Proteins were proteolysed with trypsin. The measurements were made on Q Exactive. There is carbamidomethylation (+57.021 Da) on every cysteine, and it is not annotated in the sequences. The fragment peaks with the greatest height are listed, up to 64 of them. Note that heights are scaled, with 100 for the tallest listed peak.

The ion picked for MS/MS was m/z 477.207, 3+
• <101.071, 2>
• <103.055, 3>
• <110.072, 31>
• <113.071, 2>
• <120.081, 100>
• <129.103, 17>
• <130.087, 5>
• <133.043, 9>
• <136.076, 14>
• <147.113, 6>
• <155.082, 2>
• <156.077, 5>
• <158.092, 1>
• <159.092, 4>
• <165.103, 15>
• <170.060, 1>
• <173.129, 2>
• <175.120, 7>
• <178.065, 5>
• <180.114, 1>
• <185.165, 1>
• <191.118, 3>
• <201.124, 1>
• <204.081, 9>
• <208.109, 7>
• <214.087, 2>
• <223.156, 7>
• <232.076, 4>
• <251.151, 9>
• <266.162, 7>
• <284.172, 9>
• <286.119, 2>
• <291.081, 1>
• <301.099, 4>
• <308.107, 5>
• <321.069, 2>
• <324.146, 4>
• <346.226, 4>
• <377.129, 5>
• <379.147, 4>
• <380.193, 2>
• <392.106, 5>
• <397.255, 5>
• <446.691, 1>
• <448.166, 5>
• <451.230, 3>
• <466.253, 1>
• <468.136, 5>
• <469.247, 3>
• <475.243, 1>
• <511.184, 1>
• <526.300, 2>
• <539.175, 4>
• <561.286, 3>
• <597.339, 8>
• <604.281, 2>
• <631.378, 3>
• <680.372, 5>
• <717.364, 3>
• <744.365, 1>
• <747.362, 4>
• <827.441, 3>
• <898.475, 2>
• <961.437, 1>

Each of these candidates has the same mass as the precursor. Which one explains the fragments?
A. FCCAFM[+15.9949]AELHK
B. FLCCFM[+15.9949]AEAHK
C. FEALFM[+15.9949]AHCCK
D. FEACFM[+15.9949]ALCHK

FCCAFM[+15.9949]AELHK, listed as A. A count of matched b and y ions gives 9 for A, 2 for B, 1 for C and 2 for D.

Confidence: confident
What each peak is:
m/z 120.081: imm. F
m/z 110.072: imm. H
m/z 129.103: y1-H2O
m/z 284.172: y2
m/z 251.151: LH internal
m/z 204.081: CA-CO internal
m/z 133.043: imm. C(cam)
m/z 597.339: y5
m/z 223.156: LH-CO internal
m/z 266.162: y2-H2O
m/z 147.113: y1
m/z 392.106: CCA internal
m/z 680.372: y6-CH4SO
m/z 308.107: b2
m/z 468.136: b3
m/z 397.255: y3
m/z 130.087: y1-NH3
m/z 232.076: CA internal
m/z 539.175: b4
m/z 379.147: CAF internal
m/z 827.441: y7-CH4SO
m/z 451.230: AELH internal
m/z 321.069: CC internal
m/z 898.475: y8-CH4SO
m/z 526.300: y4
m/z 380.193: ELH internal
m/z 744.365: y6